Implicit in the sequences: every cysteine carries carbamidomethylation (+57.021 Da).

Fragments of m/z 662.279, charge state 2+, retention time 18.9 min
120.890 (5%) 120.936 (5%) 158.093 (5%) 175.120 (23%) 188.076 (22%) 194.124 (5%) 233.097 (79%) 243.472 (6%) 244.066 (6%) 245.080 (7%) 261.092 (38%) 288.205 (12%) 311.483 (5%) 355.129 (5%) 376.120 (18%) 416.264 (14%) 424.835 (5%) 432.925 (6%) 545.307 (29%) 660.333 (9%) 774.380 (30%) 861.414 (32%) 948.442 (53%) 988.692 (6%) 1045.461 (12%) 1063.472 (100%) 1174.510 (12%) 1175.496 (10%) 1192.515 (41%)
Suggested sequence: MEDSSNDEQIR
Confidence: 0.99
Other candidates: none
Modified residues: none
Share of listed intensity explained: 87%
From protein: Pre-mRNA-processing factor 39 isoform X1 (LOC113504863, A0A7E5WSK8)
Observed mass: 1322.543 Da
Peak labels: 158.093: y1-17; 175.120: y1; 233.097: a2; 245.080: int. ED; 261.092: b2; 288.205: y2; 376.120: b3; 416.264: y3; 545.307: y4; 660.333: y5; 774.380: y6; 861.414: y7; 948.442: y8; 1045.461: y9-18; 1063.472: y9; 1174.510: y10-18; 1175.496: y10-17; 1192.515: y10

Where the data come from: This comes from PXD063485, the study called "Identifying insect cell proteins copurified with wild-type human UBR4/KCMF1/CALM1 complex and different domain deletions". Sampled organism(s): Trichoplusia ni. Sample conditions: strain: High Five cells; material: purified recombinant human UBR4/KCMF1/CALM1 complex with copurified insect proteins; extract: HisTrap affinity and size-exclusion purification. Proteins were cut into peptides with trypsin. MS instrument: Orbitrap Exploris 480 | fragmentation: HCD.